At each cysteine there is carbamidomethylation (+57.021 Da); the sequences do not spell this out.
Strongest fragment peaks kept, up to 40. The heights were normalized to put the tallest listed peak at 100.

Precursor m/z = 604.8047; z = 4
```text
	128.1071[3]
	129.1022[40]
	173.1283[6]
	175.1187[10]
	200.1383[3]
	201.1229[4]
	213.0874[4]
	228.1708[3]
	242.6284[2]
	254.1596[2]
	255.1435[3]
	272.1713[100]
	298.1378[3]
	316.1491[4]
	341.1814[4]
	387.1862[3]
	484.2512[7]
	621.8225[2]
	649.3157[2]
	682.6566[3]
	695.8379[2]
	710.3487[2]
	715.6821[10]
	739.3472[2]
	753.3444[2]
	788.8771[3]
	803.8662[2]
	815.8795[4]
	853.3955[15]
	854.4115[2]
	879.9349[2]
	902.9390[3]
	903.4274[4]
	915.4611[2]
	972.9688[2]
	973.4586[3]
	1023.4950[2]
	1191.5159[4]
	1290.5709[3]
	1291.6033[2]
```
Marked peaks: 175.1187: y1 +R, 272.1713: y2 +P, 484.2512: y4 +PD, 242.6284: y4++, 201.1229: b2 +VT, 316.1491: b3 +D, 387.1862: b4 +A, 739.3472: b14++, 788.8771: b15++ +V, 853.3955: b16++ +E, 902.9390: b17++ +V, 715.6821: b20+++ +KPD, 254.1596: y2-H2O, 255.1435: y2-NH3, 298.1378: b3-H2O, 173.1283: a2, 200.1383: int AK, 213.0874: int PD, 228.1708: int VK, 341.1814: int KPD
Sequence: VTDAKGESDTDRTTVEVKPDPR
Assignment confidence: probable
PTMs: none
Precursor mass error: +0.8 ppm
Explained intensity: 68%
Cleavages seen: 10 of 21
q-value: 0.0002
Measured neutral mass: 2415.190 Da

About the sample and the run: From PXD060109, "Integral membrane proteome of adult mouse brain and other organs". Sample: Mus musculus. Experimental condition: genotype: wild type; material: intestine; extract: integral membrane fraction (carbonate-extracted); time: adult. Protein digestion was performed with trypsin.